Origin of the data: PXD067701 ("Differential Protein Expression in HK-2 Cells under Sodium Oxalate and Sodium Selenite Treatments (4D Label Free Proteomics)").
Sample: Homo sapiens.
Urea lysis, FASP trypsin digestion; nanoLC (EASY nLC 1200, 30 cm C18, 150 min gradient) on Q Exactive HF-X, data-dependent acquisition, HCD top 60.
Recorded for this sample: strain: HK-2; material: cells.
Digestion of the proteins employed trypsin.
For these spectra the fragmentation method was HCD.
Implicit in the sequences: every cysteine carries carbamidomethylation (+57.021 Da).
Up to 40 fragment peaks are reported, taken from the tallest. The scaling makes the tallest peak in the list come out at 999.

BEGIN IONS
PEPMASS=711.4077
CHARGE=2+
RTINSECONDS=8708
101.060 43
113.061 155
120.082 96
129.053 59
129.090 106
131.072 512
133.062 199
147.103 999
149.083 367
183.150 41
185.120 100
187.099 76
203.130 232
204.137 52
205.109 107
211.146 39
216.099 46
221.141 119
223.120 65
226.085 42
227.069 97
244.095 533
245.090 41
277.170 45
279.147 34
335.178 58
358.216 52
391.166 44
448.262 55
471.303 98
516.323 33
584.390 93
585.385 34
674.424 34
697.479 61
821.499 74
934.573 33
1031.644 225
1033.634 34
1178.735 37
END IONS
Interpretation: DQFPLFLIIMGK (confident, 99%)
Elemental formula: C69H108N14O16S
Precursor mass error: +15.5 ppm
Share of listed intensity explained: 32%
Bond coverage: 8 of 11
Protein match: FAS-associated factor 1 (FAF1, Q9UNN5)
Neutral mass: 1420.801 Da
Peptide ends: one end was not made by the enzyme
Annotated peaks:
204.137 y2
335.178 y3
448.262 y4
674.424 y6
821.499 y7
934.573 y8
1031.644 y9
516.323 y9^2
244.095 b2
391.166 b3
226.085 b2-H2O
227.069 b2-NH3
216.099 a2
358.216 int. FPL
471.303 int. PLFL
584.390 int. PLFLI
120.082 imm F